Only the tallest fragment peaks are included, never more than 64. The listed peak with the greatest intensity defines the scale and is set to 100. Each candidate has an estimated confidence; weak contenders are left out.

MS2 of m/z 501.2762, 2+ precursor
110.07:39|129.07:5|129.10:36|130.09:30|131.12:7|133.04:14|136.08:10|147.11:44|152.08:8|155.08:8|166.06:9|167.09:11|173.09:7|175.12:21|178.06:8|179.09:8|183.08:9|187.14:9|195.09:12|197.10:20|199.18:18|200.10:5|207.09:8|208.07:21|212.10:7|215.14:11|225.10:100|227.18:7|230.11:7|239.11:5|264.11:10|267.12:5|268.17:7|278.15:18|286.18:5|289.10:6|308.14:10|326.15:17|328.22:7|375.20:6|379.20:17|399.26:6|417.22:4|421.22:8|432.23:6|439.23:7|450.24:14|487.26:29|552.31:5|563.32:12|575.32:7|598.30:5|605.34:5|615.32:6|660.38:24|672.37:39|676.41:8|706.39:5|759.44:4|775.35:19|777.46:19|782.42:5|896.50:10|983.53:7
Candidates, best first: {"SHTIIATMK": "secure, 99%"}
Modified residues: none
Molecular formula: C43H76N12O13S
Mass error: +0.3 ppm
Matched intensity: 61%
Cleavages seen: 7 of 8
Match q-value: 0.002
Observed mass: 1000.538 Da
Stretches of unproven order: S1-H2
Peak annotations:
110.07:39 = Imm-H|129.07:5 = n/a|129.10:36 = y_1-H2O|130.09:30 = y_1-NH3|131.12:7 = n/a|133.04:14 = n/a|136.08:10 = n/a|147.11:44 = y_1|152.08:8 = n/a|155.08:8 = internal AT-H2O|166.06:9 = n/a|167.09:11 = n/a|173.09:7 = internal AT|175.12:21 = n/a|178.06:8 = n/a|179.09:8 = n/a|183.08:9 = n/a|187.14:9 = internal TI-CO|195.09:12 = n/a|197.10:20 = a_2|199.18:18 = internal II-CO|200.10:5 = n/a|207.09:8 = b_2-H2O|208.07:21 = n/a|212.10:7 = n/a|215.14:11 = internal TI|225.10:100 = b_2|227.18:7 = internal II|230.11:7 = n/a|239.11:5 = internal HT|264.11:10 = n/a|267.12:5 = n/a|268.17:7 = internal IAT-H2O|278.15:18 = y_2|286.18:5 = internal IAT|289.10:6 = n/a|308.14:10 = b_3-H2O|326.15:17 = b_3|328.22:7 = internal TII|375.20:6 = n/a|379.20:17 = y_3|399.26:6 = internal TIIA|417.22:4 = n/a|421.22:8 = b_4-H2O|432.23:6 = y_4-H2O|439.23:7 = b_4|450.24:14 = y_4|487.26:29 = n/a|552.31:5 = b_5|563.32:12 = y_5|575.32:7 = n/a|598.30:5 = n/a|605.34:5 = b_6-H2O|615.32:6 = n/a|660.38:24 = n/a|672.37:39 = n/a|676.41:8 = y_6|706.39:5 = b_7-H2O|759.44:4 = y_7-H2O|775.35:19 = n/a|777.46:19 = y_7|782.42:5 = n/a|896.50:10 = y_8-H2O|983.53:7 = n/a

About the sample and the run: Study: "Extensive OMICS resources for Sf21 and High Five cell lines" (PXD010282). Organisms in this study: Spodoptera frugiperda and Trichoplusia ni. Sample conditions: strain: Sf21; material: cells; extract: tryptic peptides, high pH reversed-phase prefractionated; method: MaxQuant Andromeda peak list, HCD FTMS. Enzymatic digestion was performed using trypsin. The peak lists were processed by MaxQuant, which moves fragments of known charge to their 1+ m/z.